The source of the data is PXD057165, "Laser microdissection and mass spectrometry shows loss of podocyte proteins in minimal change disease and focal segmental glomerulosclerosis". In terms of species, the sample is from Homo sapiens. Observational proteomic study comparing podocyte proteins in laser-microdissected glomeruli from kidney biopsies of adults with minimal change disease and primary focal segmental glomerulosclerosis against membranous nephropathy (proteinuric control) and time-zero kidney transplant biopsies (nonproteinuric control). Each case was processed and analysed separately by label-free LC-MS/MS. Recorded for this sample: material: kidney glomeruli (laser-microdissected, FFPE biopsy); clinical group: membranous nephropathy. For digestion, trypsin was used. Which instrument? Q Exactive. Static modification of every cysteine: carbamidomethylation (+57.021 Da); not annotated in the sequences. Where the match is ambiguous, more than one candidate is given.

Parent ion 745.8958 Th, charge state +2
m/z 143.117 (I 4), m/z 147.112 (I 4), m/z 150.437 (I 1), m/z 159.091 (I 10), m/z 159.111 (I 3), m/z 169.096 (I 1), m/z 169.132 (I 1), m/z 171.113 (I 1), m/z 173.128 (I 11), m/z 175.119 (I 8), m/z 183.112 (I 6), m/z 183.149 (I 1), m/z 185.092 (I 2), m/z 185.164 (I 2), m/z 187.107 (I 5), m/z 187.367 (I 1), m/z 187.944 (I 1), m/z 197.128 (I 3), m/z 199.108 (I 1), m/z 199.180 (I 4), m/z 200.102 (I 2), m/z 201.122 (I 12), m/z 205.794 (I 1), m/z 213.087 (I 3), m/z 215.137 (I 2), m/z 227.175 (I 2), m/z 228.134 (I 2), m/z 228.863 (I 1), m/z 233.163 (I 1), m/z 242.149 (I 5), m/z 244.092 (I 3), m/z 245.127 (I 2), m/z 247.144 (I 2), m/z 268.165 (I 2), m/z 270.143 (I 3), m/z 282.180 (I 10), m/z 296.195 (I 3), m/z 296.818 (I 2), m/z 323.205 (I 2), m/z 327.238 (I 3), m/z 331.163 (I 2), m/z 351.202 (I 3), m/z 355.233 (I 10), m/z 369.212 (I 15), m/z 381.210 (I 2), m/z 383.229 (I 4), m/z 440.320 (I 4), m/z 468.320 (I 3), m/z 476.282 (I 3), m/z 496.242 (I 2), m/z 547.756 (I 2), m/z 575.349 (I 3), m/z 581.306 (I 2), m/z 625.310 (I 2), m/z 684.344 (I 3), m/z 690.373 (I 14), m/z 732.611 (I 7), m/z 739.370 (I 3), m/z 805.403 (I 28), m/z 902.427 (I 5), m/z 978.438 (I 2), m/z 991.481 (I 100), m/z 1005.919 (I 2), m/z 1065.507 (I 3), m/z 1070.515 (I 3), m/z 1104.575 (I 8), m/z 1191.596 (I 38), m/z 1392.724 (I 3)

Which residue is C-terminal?
The residue is arginine (R).

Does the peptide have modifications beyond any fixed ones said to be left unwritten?
Nope.

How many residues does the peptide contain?
Number of residues: 13.

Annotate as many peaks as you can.
y_1 +R at 175.119; y_4 +LST at 476.282; y_5 +V at 575.349; y_6 +D at 690.373; y_7 +D at 805.403; y_8 +W at 991.481; y_8++ at 496.242; y_9 +I at 1104.575; y_10 +S at 1191.596; b_2 +VS at 187.107; b_2-H2O at 169.096; b_3-H2O at 282.180; b_4-H2O at 369.212; a_2 at 159.111; internal SL-CO at 173.128; internal SL-H2O at 183.112; internal SL at 201.122; imm W at 159.091

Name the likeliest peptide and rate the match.
VSLSIWDDVLSTR (high)